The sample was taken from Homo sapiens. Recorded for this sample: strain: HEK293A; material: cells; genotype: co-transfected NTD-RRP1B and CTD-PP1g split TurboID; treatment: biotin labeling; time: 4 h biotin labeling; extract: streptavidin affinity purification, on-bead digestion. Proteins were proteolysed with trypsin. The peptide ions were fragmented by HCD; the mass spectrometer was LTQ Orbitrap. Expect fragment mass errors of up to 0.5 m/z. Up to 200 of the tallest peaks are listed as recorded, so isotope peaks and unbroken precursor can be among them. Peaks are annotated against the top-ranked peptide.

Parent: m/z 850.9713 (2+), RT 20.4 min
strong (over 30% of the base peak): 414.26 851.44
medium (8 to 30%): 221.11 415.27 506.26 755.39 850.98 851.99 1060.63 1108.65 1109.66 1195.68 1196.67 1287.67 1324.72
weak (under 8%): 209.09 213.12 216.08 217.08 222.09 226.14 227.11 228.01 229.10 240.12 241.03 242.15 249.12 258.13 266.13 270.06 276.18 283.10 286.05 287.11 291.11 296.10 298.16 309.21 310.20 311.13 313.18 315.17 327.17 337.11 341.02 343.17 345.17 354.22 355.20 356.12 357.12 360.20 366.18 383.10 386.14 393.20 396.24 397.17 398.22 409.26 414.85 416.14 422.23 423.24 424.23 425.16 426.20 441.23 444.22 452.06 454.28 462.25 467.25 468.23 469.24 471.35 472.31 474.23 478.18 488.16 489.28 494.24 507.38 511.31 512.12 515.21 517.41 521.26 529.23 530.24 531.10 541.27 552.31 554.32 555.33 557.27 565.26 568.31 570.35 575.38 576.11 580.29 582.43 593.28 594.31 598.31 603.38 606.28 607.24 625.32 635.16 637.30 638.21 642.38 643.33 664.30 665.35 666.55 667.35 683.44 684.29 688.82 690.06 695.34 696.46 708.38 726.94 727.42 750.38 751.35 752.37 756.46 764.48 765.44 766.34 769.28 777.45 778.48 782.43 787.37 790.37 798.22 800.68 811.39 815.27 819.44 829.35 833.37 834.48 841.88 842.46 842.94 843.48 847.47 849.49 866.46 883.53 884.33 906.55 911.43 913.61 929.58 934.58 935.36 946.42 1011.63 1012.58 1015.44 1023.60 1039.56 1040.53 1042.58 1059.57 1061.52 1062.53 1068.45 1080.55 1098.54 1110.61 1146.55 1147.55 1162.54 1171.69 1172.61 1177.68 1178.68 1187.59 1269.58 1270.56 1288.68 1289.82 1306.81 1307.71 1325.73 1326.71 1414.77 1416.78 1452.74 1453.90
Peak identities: 414.26 -> y4, 529.23 -> y5, 755.39 -> y7, 883.53 -> y8, 1108.65 -> y10, 1195.68 -> y11, 1324.72 -> y12, 1452.74 -> y13, 726.94 -> y13^2, 249.12 -> b2, 506.26 -> b4, 593.28 -> b5, 1059.57 -> b9, 1172.61 -> b10, 1287.67 -> b11, 229.10 -> y2-NH3, 396.24 -> y4-H2O, 397.17 -> y4-NH3, 511.31 -> y5-H2O, 488.16 -> b4-H2O, 221.11 -> a2, 478.18 -> a4, 398.22 -> y4-NH3+i, 507.38 -> b4+i, 512.12 -> y5-H2O+i, 594.31 -> b5+i, 756.46 -> y7+i, 1109.66 -> y10+i, 1196.67 -> y11+i, 1288.68 -> b11+i, 1325.73 -> y12+i, 1453.90 -> y13+i
ID: TFKESPKQILDPAAR [99%]
Formula: C76H125N21O23
Theoretical neutral mass: 1699.9257 Da
Explained intensity: 40%
Source protein: Proliferation marker protein Ki-67 (MKI67, P46013)
Residues: 1067-1081
Observed mass: 1699.928 Da